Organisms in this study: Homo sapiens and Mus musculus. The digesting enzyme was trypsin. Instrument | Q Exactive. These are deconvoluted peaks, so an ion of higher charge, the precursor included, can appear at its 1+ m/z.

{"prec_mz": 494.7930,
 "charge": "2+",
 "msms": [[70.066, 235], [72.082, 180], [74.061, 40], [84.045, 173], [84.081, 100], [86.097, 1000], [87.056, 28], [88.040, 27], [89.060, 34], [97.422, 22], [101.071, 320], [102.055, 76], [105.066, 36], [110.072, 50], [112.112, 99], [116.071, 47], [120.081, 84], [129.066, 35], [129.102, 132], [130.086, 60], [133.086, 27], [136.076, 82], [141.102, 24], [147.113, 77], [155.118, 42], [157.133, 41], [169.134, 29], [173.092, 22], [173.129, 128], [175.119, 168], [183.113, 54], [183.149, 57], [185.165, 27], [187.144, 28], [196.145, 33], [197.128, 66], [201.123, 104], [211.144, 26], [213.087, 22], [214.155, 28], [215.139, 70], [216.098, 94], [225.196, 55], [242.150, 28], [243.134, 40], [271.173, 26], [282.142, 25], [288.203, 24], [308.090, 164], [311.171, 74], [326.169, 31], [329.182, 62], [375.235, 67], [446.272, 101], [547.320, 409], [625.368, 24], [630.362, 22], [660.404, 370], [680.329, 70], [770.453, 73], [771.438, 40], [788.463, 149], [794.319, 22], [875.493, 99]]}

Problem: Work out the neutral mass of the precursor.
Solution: The expression (m/z − 1.00728) × 2 evaluates to 987.571 Da.

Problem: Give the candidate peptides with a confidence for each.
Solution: LSQLTASIR
Confidence: very strong, 99%
Runners-up: none close

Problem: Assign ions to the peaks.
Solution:
74.06  immonium T
84.05  immonium Q-17
86.10  immonium L/I
101.07  immonium Q
173.09  internal TA
173.13  a2
175.12  y1
183.11  b2-18
187.14  internal LT-28
197.13  internal LT-18
201.12  b2
214.16  internal QL-28
215.14  internal LT
216.10  internal SQ
242.15  internal QL
271.17  y2-17
288.20  y2
311.17  b3-18
329.18  b3
375.24  y3
446.27  y4
547.32  y5
660.40  y6
770.45  y7-18
771.44  y7-17
788.46  y7
875.49  y8

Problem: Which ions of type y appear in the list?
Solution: y1, y2, y3, y4, y5, y6, y7 and y8.